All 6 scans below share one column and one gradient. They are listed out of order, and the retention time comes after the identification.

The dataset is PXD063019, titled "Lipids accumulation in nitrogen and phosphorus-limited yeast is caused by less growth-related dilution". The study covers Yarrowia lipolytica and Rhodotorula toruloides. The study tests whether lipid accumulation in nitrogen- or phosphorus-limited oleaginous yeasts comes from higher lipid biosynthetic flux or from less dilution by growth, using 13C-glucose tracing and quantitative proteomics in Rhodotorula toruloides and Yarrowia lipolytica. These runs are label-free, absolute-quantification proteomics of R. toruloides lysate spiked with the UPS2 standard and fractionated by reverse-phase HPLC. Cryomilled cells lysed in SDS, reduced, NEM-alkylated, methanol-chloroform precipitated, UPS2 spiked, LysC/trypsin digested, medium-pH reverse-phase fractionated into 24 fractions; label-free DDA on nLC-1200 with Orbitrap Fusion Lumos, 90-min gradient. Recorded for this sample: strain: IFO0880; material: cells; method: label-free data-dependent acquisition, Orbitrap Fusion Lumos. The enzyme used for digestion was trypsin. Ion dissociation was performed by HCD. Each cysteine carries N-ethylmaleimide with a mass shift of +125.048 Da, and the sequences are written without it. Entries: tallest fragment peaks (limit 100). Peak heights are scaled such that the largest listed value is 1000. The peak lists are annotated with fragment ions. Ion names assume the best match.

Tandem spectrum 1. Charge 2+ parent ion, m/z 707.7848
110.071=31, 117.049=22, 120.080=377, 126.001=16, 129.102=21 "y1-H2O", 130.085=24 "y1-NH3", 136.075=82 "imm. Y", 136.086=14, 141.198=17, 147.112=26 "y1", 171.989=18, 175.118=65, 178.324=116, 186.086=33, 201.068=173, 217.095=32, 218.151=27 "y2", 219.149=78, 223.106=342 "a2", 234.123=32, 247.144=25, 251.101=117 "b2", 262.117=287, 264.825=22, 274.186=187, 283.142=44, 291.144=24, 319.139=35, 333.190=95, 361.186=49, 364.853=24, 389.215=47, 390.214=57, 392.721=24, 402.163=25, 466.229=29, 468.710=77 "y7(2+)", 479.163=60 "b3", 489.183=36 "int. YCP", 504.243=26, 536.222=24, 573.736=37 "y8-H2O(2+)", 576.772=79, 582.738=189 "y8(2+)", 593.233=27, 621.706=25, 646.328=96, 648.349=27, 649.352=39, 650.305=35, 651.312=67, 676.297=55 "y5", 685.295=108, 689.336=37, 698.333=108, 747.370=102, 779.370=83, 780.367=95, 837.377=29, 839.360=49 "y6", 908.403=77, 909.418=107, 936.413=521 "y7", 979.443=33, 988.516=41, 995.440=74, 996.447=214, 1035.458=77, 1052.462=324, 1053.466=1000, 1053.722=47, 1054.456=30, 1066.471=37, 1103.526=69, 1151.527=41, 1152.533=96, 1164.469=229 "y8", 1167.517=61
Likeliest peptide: SYCPYCTEAK 99%
Looks chimeric with: GGFVGSEQFDDVR, charge 2, m/z 706.82; its peaks: 175.118 is y1, 262.117 is b3, 274.186 is y2, 361.186 is b4, 389.215 is y3, 504.243 is y4, 651.312 is y5, 779.370 is y6, 995.440 is y8, 1052.462 is y9, 1151.527 is y10
RT: 52.1 min

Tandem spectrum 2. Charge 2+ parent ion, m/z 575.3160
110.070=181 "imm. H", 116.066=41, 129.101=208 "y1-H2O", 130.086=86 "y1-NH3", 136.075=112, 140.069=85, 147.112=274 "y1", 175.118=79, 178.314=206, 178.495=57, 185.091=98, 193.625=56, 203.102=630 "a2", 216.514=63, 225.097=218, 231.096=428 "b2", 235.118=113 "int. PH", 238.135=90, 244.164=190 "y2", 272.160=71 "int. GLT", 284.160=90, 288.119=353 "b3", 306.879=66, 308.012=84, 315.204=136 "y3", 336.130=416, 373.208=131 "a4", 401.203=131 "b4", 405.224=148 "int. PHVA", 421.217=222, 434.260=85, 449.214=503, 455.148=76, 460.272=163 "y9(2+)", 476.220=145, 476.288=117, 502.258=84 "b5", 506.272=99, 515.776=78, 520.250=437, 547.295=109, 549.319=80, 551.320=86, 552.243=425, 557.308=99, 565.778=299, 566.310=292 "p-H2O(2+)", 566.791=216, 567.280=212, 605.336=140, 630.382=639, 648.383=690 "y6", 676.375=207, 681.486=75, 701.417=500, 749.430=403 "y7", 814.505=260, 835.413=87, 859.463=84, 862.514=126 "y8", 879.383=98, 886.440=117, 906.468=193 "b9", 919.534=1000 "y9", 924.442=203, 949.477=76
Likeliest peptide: TEGLTPHVAPK 99%
RT: 27.8 min

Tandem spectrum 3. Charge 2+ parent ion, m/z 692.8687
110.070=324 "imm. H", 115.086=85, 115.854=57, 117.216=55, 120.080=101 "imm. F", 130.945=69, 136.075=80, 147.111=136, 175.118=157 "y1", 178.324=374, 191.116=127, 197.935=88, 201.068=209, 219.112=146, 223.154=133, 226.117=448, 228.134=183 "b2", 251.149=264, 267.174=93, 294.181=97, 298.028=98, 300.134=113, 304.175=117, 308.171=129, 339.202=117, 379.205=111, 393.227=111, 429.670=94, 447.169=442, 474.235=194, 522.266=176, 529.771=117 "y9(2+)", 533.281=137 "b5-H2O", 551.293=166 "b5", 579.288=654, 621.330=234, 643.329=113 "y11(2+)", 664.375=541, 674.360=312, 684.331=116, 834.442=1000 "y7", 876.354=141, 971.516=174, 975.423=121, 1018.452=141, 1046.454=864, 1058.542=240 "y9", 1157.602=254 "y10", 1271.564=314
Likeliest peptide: VQVSHPTFNSLR 99%
RT: 39.6 min

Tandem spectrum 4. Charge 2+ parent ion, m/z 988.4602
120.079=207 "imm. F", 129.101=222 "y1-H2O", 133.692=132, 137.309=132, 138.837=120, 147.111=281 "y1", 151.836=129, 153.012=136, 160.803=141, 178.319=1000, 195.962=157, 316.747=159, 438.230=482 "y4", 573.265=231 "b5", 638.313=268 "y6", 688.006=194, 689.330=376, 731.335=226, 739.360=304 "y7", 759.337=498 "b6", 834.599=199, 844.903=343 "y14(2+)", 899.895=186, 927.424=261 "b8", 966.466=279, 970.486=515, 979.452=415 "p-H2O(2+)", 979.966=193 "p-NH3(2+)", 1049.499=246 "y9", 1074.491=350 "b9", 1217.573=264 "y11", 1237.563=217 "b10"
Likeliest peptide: TADREWPAFYTAESGFK 99%
RT: 64.4 min

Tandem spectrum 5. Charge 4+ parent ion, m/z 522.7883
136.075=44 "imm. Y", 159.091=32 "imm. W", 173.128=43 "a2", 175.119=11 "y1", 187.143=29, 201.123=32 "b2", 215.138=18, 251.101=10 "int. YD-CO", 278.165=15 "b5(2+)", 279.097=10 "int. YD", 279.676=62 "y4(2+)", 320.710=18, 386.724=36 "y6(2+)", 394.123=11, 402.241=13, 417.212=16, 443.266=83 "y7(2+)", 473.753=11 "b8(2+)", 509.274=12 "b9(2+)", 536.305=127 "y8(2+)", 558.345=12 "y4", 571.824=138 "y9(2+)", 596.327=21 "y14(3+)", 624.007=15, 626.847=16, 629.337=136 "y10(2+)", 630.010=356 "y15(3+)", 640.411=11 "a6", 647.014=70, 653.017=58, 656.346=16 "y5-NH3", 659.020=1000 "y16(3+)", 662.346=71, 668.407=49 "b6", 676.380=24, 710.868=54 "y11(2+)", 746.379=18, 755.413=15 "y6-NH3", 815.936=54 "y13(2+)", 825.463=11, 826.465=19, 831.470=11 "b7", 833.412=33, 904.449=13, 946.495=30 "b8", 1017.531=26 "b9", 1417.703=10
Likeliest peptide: LSTRPIYDAWLVDINRR 99%
RT: 70.6 min

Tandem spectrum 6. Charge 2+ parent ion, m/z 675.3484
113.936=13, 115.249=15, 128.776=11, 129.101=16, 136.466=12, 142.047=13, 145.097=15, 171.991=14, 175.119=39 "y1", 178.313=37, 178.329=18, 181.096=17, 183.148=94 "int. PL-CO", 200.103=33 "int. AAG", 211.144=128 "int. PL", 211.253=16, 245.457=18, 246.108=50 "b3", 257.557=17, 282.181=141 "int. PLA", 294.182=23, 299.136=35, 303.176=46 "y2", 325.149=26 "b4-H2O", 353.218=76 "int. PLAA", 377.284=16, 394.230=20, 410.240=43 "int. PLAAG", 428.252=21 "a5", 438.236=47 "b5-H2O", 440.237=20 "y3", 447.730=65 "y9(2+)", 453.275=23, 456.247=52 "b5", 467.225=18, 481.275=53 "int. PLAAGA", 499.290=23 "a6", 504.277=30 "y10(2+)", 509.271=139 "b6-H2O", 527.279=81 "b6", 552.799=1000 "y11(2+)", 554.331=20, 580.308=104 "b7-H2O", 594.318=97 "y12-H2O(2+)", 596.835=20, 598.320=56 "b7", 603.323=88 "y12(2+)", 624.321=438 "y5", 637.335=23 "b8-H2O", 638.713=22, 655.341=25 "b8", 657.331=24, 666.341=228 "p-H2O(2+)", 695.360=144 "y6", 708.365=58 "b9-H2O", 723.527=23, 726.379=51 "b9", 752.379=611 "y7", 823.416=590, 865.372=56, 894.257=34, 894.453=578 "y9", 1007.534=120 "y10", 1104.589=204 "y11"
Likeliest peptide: SGTPLAAGAPSHQR 99%
RT: 21.0 min